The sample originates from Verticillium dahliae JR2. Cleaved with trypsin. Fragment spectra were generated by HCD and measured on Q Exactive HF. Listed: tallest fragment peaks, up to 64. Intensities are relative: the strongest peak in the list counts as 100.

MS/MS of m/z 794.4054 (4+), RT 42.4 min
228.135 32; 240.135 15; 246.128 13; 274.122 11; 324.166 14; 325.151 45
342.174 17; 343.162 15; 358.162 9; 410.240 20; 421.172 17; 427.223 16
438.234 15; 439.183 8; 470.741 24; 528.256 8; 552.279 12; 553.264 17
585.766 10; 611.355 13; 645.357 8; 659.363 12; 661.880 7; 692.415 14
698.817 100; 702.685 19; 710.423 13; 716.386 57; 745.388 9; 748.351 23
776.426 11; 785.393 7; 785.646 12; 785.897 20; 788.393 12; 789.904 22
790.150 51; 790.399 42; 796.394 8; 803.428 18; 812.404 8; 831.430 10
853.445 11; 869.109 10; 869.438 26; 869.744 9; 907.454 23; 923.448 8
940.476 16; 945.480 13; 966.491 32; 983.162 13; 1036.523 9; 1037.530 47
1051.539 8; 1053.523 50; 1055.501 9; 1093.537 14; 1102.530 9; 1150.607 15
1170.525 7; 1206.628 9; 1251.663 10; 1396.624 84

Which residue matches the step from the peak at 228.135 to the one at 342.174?
The match is asparagine (N): gap 114.039, residue mass 114.043.

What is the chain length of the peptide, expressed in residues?
The peptide has 29 residues.

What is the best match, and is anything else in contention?
QVNIDLEEKPGTINKVPEDDSHGGGWLAR [0.99]

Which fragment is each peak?
659.363 = y6, 716.386 = y7, 853.445 = y8, 427.223 = y8(2+), 940.476 = y9, 470.741 = y9(2+), 1055.501 = y10, 528.256 = y10(2+), 1170.525 = y11, 585.766 = y11(2+), 1396.624 = y13, 698.817 = y13(2+), 748.351 = y14(2+), 1053.523 = y20(2+), 702.685 = y20(3+), 745.388 = y21(3+), 788.393 = y22(3+), 869.109 = y24(3+), 907.454 = y25(3+), 983.162 = y27(3+), 228.135 = b2, 342.174 = b3, 812.404 = b7, 324.166 = b3-H2O, 325.151 = b3-NH3, 438.234 = b4-NH3, 552.279 = b5-H2O, 553.264 = b5-NH3, 923.448 = b8-H2O, 1051.539 = b9-H2O, 789.904 = precursor-H2O(4+), 790.150 = precursor-NH3(4+), 343.162 = NID internal, 358.162 = DLE internal, 611.355 = PGTINK internal, 790.399 = precursor-NH3(4+) isotope, 869.438 = y24(3+) isotope